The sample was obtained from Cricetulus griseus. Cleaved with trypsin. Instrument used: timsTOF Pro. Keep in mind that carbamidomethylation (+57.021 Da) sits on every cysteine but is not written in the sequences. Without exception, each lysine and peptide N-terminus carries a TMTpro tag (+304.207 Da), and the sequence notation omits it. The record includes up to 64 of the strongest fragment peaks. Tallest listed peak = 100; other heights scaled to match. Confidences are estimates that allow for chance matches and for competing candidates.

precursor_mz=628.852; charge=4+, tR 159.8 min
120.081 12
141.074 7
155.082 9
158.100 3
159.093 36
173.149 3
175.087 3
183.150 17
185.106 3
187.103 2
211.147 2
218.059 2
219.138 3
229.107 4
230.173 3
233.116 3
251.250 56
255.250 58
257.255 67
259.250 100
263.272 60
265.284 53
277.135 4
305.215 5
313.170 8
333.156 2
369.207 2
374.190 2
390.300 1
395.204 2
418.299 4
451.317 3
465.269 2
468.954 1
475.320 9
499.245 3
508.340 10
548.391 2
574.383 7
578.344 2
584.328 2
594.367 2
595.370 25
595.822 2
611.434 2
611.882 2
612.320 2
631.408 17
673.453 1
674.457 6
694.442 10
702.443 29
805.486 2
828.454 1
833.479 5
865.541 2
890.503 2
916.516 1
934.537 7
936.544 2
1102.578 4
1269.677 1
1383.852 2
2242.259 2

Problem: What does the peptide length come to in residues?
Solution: Peptide length = 19 residues.

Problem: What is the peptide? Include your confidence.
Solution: IGVGAMTWSPLACGIVSGK
Estimated confidence: 99%

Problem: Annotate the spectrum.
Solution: 159.093 (imm W), 305.215 (cleaved tag), 390.300 (a1), 418.299 (b1), 451.317 (y1), 475.320 (b2), 508.340 (y2), 574.383 (b3), 578.344 (y3-NH3), 595.370 (y3), 612.320 (int PLACGI), 631.408 (b4), 694.442 (y4), 702.443 (b5), 805.486 (a6), 833.479 (b6), 916.516 (b7-H2O), 934.537 (b7)